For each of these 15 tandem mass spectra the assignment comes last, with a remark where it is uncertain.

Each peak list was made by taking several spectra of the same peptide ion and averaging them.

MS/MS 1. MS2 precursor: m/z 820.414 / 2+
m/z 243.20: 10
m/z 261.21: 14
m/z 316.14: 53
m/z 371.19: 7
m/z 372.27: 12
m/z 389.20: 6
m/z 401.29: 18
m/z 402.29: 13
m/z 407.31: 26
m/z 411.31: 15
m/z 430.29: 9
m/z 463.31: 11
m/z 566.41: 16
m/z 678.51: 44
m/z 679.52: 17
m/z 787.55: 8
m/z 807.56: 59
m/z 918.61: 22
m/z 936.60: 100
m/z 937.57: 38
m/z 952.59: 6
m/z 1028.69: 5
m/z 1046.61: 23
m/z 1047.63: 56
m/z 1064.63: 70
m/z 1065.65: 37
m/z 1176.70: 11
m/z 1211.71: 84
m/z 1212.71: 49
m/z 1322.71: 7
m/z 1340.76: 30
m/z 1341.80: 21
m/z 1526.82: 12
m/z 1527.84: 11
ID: LGEEFQEELASFLK (prob. 99%)
Labelled peaks:
* 243.20 = y2-NH3
* 389.20 = y3-H2O
* 401.29 = a4
* 407.31 = y3
* 411.31 = b4-H2O
* 678.51 = y6
* 679.52 = y6 isotope
* 807.56 = y7
* 918.61 = y8-H2O
* 936.60 = y8
* 937.57 = y8 isotope
* 1046.61 = y9-H2O
* 1064.63 = y9
* 1065.65 = y9 isotope
* 1211.71 = y10
* 1212.71 = y10 isotope
* 1322.71 = y11-H2O
* 1340.76 = y11
* 1341.80 = y11 isotope
* 1526.82 = y13
* 1527.84 = y13 isotope

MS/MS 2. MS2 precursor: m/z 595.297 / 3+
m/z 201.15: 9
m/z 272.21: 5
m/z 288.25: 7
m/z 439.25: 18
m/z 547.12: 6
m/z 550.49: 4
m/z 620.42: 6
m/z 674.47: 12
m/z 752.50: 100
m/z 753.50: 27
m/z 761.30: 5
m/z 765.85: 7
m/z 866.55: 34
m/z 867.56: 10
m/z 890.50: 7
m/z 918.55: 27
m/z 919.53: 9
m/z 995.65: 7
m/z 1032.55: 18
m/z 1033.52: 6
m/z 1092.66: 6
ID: PRPPEDPENPYGFLR (prob. 90%)
Labelled peaks:
* 288.25 = y2
* 547.12 = y9^2
* 674.47 = b6-H2O
* 752.50 = y6
* 753.50 = y6 isotope
* 765.85 = y13^2
* 866.55 = y7
* 867.56 = y7 isotope
* 890.50 = a8
* 918.55 = b8
* 919.53 = b8 isotope
* 995.65 = y8
* 1032.55 = b9
* 1033.52 = b9 isotope
* 1092.66 = y9

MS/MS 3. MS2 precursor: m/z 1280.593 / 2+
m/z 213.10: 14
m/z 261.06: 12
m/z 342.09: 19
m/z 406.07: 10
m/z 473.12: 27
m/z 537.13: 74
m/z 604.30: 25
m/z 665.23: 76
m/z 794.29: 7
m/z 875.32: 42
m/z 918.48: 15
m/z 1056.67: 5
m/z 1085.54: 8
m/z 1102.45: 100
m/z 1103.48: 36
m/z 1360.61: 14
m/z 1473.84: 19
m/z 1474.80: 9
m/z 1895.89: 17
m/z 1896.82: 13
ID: M(+15.99)EM(+15.99)IQPIPDIEEPSGQEGAELSK (prob. 90%)
Labelled peaks:
* 406.07 = b3-H2O
* 537.13 = b4
* 604.30 = y6
* 665.23 = b5
* 875.32 = b7
* 918.48 = y9
* 1085.54 = y11-NH3
* 1102.45 = y11
* 1103.48 = y11 isotope
* 1360.61 = y13
* 1473.84 = y14
* 1474.80 = y14 isotope
* 1895.89 = y18
* 1896.82 = y18 isotope

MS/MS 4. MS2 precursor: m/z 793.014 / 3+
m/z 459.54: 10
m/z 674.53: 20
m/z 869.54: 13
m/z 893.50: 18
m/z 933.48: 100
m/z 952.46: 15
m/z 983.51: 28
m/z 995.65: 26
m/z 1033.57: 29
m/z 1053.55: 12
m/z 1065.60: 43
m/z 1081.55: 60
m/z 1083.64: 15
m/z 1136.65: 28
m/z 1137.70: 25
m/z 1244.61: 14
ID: M(+15.99)DLPGHADEVYTVDWSPDGEK (prob. 60%)
Labelled peaks:
* 933.48 = y8
* 1081.55 = b10
* 1244.61 = b11

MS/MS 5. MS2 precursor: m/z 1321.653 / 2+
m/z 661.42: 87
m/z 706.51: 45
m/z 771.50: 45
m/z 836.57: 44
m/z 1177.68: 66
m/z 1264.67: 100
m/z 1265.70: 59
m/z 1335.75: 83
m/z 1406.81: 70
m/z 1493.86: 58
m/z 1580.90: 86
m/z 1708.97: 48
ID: LLM(+15.99)GGFAEVQSSAASSQDSVQSVTVK (prob. 90%)
Labelled peaks:
* 661.42 = y6
* 706.51 = b7
* 1177.68 = y11
* 1264.67 = y12
* 1265.70 = y12 isotope
* 1335.75 = y13
* 1406.81 = y14
* 1493.86 = y15
* 1580.90 = y16
* 1708.97 = y17

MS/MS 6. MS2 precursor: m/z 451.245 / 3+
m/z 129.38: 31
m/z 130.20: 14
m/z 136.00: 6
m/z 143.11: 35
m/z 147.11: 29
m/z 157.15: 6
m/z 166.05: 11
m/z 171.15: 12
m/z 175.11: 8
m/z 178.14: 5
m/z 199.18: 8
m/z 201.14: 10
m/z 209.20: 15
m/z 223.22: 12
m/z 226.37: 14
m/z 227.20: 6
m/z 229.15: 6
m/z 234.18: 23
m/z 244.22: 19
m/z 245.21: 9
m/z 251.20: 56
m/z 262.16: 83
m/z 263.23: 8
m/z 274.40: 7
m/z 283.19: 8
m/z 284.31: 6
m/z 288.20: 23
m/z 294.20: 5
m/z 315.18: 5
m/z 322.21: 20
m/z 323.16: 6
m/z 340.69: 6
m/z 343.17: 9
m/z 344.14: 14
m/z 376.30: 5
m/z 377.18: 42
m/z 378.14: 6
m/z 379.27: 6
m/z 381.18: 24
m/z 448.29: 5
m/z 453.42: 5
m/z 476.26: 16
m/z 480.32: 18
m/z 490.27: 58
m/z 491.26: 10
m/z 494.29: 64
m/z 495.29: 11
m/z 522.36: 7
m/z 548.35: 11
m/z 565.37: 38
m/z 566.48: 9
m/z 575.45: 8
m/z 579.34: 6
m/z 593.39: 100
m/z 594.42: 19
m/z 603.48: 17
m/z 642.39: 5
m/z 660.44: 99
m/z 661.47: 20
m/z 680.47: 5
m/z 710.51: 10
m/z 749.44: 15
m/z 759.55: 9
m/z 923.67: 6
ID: LHAGDVVGLLDDK (prob. 99%)
Labelled peaks:
* 147.11 = y1
* 223.22 = a2
* 244.22 = y2-H2O
* 251.20 = b2
* 262.16 = y2
* 288.20 = b6-H2O^2
* 294.20 = a3
* 322.21 = b3
* 377.18 = y3
* 378.14 = y3 isotope
* 379.27 = b4
* 476.26 = b5-H2O
* 490.27 = y4
* 491.26 = y4 isotope
* 494.29 = b5
* 495.29 = b5 isotope
* 593.39 = b6
* 594.42 = b6 isotope
* 603.48 = y5 or b12^2
* 642.39 = y6-H2O
* 660.44 = y6
* 661.47 = y6 isotope
* 749.44 = b8
* 759.55 = y7

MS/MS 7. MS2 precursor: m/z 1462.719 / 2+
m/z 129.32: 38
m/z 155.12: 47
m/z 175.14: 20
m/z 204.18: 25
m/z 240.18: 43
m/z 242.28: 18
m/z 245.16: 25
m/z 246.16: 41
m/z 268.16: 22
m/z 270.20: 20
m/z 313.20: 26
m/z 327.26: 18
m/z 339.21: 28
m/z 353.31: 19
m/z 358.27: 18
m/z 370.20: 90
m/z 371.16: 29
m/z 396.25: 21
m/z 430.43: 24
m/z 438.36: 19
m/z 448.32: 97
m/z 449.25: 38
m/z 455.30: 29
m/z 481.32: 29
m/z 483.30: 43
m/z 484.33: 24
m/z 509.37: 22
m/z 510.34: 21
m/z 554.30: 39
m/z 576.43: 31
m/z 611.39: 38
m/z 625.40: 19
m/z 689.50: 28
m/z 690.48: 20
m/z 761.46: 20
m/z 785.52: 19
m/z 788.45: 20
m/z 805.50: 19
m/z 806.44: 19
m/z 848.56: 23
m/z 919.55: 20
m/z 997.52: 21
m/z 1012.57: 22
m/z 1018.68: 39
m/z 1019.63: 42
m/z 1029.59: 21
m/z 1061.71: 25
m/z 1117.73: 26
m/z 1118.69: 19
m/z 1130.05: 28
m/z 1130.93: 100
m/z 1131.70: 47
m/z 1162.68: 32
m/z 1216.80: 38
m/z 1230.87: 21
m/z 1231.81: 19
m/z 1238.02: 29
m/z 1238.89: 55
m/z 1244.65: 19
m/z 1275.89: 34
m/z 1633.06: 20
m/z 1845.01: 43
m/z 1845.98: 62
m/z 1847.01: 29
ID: LM(+15.99)IPM(+15.99)M(+15.99)SPITEIEDITAAASTVTVDAR (prob. 90%)
Labelled peaks:
* 175.14 = y1
* 246.16 = y2
* 761.46 = y7
* 848.56 = y8
* 919.55 = y9
* 1061.71 = y11
* 1162.68 = y12
* 1275.89 = y13
* 1633.06 = y16
* 1845.98 = b16-H2O or y18-NH3

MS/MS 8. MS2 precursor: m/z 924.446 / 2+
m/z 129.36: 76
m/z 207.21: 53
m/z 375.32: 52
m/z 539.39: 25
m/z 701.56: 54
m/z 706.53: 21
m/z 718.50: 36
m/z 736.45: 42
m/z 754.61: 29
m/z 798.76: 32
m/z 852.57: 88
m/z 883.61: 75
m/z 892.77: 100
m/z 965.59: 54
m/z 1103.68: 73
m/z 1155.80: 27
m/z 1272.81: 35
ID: M(+15.99)SPDEGLHIVQSYIDK (prob. 90%)
Labelled peaks:
* 207.21 = a2
* 375.32 = y3
* 539.39 = b10-H2O^2
* 701.56 = y12^2
* 736.45 = y6-NH3
* 852.57 = y7
* 883.61 = b8
* 965.59 = y8
* 1272.81 = y11

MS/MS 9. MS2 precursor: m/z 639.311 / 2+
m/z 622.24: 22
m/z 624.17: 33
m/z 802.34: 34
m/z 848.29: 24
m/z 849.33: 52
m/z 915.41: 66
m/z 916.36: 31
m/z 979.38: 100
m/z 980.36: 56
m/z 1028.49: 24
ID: NALLQNTM(+15.99)DNK (prob. 60%)
Labelled peaks:
* 624.17 = y5
* 848.29 = y7-H2O
* 979.38 = y8
* 980.36 = y8 isotope

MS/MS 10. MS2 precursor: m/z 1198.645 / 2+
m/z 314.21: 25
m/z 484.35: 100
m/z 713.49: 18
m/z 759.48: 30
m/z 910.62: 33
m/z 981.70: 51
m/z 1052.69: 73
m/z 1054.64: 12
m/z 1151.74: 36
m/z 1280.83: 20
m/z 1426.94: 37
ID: LLGASGSPESAFQVAAVVTQPPAAK (prob. 60%)
Labelled peaks:
* 910.62 = y9
* 981.70 = y10
* 1052.69 = y11
* 1151.74 = y12
* 1426.94 = y14

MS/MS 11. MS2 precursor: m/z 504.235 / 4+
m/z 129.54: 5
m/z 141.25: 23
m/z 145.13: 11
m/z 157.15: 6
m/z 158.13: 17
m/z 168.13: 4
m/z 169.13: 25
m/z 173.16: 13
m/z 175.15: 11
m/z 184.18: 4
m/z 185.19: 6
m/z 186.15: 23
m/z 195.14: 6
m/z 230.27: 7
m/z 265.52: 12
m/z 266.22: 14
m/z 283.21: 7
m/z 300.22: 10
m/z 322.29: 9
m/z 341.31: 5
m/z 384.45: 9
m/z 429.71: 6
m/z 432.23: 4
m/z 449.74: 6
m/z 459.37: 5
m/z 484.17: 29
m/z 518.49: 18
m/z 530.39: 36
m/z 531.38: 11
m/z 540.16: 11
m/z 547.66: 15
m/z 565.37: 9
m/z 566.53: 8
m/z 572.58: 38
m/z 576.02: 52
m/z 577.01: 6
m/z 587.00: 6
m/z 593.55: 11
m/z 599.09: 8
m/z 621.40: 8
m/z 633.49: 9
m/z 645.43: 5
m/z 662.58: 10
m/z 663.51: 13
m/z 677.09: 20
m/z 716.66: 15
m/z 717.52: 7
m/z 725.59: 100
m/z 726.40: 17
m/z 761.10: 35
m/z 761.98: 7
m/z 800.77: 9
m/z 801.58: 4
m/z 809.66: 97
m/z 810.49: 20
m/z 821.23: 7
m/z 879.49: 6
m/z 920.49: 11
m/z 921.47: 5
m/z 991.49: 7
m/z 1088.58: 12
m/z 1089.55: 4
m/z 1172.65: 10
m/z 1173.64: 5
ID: NANPPAPSDDRYADAHFR (prob. 99%)
Labelled peaks:
* 157.15 = y1-H2O
* 158.13 = a2 or y1-NH3
* 168.13 = b2-H2O
* 169.13 = b2-NH3
* 175.15 = y1
* 186.15 = b2
* 230.27 = y3^2
* 300.22 = b3
* 322.29 = y2
* 384.45 = y9^3
* 459.37 = y3
* 484.17 = y12^3
* 518.49 = y8^2
* 530.39 = y4
* 531.38 = y4 isotope
* 540.16 = y14^3
* 565.37 = b6
* 572.58 = y15^3
* 576.02 = y9^2
* 633.49 = y10^2
* 662.58 = b7
* 677.09 = y11^2
* 716.66 = y6 or y12-H2O^2
* 725.59 = y12^2
* 761.10 = y13^2
* 809.66 = y14^2
* 879.49 = y7
* 920.49 = b17^2

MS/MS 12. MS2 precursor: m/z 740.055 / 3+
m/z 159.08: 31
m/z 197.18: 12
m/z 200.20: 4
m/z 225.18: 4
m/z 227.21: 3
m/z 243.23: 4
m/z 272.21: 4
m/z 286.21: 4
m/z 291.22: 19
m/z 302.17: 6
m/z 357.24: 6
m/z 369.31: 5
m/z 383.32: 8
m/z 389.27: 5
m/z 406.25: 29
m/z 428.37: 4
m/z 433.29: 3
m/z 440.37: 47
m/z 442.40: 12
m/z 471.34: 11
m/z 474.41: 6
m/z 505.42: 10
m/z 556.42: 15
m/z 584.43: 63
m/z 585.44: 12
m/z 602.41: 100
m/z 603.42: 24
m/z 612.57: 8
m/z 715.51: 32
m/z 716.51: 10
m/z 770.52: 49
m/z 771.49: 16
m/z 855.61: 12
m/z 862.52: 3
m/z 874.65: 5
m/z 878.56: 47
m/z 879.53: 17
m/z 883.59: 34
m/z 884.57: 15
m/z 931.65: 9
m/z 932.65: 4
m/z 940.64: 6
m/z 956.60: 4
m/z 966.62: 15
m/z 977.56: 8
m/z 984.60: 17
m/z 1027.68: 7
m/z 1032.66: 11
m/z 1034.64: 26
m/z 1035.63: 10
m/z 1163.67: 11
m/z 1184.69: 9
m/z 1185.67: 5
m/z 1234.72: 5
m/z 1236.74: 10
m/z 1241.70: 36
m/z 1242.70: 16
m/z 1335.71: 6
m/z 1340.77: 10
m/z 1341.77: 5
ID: RAENIWLTAEGVYLPVN(+0.98)GSK (prob. 99%)
Labelled peaks:
* 159.08 = W immonium
* 200.20 = a2
* 291.22 = y3
* 357.24 = b3
* 389.27 = y4-NH3
* 406.25 = y4
* 442.40 = b7^2
* 471.34 = b4
* 505.42 = y5
* 556.42 = a5
* 584.43 = b5
* 585.44 = b5 isotope
* 602.41 = y6
* 603.42 = y6 isotope
* 612.57 = b11-H2O^2
* 715.51 = y7
* 716.51 = y7 isotope
* 770.52 = b6
* 771.49 = b6 isotope
* 855.61 = a7
* 874.65 = y16^2
* 878.56 = y8
* 879.53 = y8 isotope
* 883.59 = b7
* 884.57 = b7 isotope
* 931.65 = y17^2
* 966.62 = b8-H2O
* 977.56 = y9
* 984.60 = b8
* 1034.64 = y10
* 1035.63 = y10 isotope
* 1163.67 = y11
* 1184.69 = b10
* 1185.67 = b10 isotope
* 1234.72 = y12
* 1241.70 = b11
* 1242.70 = b11 isotope
* 1335.71 = y13
* 1340.77 = b12
* 1341.77 = b12 isotope

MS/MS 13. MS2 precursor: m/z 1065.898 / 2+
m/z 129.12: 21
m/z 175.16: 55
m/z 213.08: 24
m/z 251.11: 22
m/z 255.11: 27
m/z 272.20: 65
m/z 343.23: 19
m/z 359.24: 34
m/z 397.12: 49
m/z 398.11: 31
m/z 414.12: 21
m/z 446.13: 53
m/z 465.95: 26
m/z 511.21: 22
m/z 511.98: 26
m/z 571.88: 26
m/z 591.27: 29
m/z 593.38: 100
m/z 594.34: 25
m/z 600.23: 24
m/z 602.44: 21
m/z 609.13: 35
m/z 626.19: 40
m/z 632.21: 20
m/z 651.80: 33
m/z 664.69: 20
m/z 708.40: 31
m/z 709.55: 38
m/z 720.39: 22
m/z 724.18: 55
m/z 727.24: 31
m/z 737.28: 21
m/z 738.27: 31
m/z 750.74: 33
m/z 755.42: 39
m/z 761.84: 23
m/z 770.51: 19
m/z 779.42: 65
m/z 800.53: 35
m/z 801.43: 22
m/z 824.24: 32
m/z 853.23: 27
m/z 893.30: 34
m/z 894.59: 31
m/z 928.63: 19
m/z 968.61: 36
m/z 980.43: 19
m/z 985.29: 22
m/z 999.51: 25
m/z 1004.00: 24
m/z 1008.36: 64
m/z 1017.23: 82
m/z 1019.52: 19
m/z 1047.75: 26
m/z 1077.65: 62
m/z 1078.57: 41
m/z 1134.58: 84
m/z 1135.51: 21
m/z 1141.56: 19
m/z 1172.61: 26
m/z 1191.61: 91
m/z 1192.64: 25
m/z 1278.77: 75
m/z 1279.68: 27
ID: PDS(+79.97)DNDESGGPSNADFSSPR (prob. 99%)
Labelled peaks:
* 175.16 = y1
* 213.08 = b2
* 255.11 = y2-NH3
* 272.20 = y2
* 359.24 = y3
* 397.12 = b4-H3PO4
* 446.13 = y4
* 511.21 = b5-H3PO4
* 591.27 = b5-H2O
* 593.38 = y5
* 594.34 = y5 isotope
* 609.13 = b5
* 626.19 = b6-H3PO4
* 708.40 = y6
* 724.18 = b6
* 755.42 = b7-H3PO4
* 761.84 = y15^2
* 779.42 = y7
* 853.23 = b7
* 893.30 = y8
* 968.61 = y19-H3PO4^2
* 980.43 = y9
* 1017.23 = p-H3PO4^2
* 1077.65 = y10
* 1078.57 = y10 isotope
* 1134.58 = y11
* 1135.51 = y11 isotope
* 1191.61 = y12
* 1192.64 = y12 isotope
* 1278.77 = y13
* 1279.68 = y13 isotope

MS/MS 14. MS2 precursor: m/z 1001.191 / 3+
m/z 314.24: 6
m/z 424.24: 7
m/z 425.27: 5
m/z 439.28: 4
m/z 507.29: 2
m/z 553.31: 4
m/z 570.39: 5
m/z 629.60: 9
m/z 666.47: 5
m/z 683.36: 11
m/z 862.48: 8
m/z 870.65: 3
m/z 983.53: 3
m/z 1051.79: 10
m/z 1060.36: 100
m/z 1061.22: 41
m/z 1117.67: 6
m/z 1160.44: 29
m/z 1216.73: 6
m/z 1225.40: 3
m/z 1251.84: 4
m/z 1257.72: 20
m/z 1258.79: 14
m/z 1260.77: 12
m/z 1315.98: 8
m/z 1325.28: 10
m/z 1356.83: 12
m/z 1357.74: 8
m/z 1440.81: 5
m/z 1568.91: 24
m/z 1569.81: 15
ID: LQLEAQSIPNTTHPDVPVGGEESSVLRK (prob. 90%)
Labelled peaks:
* 629.60 = y12^2
* 666.47 = b6-NH3
* 683.36 = b6
* 1060.36 = y20^2
* 1160.44 = y22^2 or y11
* 1257.72 = y12
* 1258.79 = y12 isotope
* 1315.98 = y25-NH3^2
* 1356.83 = y13
* 1357.74 = y13 isotope
* 1568.91 = y15
* 1569.81 = y15 isotope

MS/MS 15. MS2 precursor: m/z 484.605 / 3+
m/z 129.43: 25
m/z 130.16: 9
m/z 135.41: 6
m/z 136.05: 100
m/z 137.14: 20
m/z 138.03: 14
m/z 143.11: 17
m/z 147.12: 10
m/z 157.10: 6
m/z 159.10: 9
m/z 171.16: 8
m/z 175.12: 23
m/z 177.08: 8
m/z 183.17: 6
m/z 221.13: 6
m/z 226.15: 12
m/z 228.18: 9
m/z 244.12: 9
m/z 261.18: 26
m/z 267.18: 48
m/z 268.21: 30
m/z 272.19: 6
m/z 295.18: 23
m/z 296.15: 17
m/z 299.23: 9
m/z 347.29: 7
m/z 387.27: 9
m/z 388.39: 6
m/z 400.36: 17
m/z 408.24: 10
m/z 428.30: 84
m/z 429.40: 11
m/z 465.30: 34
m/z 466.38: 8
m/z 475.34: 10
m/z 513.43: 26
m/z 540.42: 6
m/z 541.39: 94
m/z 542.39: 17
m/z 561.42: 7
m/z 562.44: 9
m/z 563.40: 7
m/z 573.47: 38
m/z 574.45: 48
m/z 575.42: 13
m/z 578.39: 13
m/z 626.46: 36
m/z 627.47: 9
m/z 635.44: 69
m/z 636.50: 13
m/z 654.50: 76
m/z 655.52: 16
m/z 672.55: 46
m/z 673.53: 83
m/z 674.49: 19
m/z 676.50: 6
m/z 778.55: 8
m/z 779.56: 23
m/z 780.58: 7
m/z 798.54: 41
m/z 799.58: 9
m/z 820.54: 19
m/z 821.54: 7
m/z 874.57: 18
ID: RAAEILYGLGFNK (prob. 99%)
Labelled peaks:
* 130.16 = y1-NH3
* 136.05 = Y immonium
* 147.12 = y1
* 228.18 = b2
* 261.18 = y2
* 299.23 = b3
* 408.24 = y3
* 428.30 = b4
* 429.40 = b4 isotope
* 465.30 = y4
* 466.38 = y4 isotope
* 541.39 = b5
* 542.39 = b5 isotope
* 561.42 = y5-NH3
* 578.39 = y5
* 635.44 = y6
* 654.50 = b6
* 655.52 = b6 isotope
* 798.54 = y7
* 799.58 = y7 isotope
* 874.57 = b8

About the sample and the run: Taxonomy: Zea mays. Note that fragmentation was by HCD. Low-resolution MS/MS; allow 0.5 m/z on fragment masses.